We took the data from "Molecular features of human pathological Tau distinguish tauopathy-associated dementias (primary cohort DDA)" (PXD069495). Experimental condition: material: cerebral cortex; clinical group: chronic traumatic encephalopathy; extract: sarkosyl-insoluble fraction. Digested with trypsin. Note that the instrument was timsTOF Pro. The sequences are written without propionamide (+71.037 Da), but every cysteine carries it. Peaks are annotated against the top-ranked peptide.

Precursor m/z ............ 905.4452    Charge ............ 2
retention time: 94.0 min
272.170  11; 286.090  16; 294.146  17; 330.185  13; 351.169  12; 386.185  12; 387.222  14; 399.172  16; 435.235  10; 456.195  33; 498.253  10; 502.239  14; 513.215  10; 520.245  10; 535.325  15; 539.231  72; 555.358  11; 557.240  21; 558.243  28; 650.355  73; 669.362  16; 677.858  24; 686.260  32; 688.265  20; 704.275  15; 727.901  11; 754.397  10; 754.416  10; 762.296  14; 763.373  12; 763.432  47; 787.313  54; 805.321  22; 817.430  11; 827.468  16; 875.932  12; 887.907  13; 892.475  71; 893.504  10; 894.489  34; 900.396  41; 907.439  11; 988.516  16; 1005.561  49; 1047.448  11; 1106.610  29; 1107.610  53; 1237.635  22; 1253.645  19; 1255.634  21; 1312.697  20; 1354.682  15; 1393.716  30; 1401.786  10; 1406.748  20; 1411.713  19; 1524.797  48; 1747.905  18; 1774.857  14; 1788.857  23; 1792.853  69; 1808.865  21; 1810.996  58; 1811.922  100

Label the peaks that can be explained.
286.090 (b2), 399.172 (b3), 456.195 (b4), 535.325 (y4), 539.231 (b5-H2O), 557.240 (b5), 650.355 (y5), 677.858 (y11^2+), 686.260 (b6-H2O), 704.275 (b6), 754.397 (y13-NH3^2+), 763.432 (y6), 787.313 (b7-H2O), 805.321 (b7), 892.475 (y7), 900.396 (b8-H2O), 1005.561 (y8), 1047.448 (b9), 1106.610 (y9), 1253.645 (y10), 1354.682 (y11), 1393.716 (y12-H2O), 1411.713 (y12), 1524.797 (y13)

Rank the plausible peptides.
{"[-17.0265]-QCIGTM[+15.9949]TIEIDFLQK": "confident, 99%"}

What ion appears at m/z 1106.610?
m/z: 1106.610 | Ion: y9 | Description: the last 9 residues (TIEIDFLQK), charge 1+

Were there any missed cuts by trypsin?
It has none.

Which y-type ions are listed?
y4, y5, y6, y7, y8, y9, y10, y11, y12 and y13.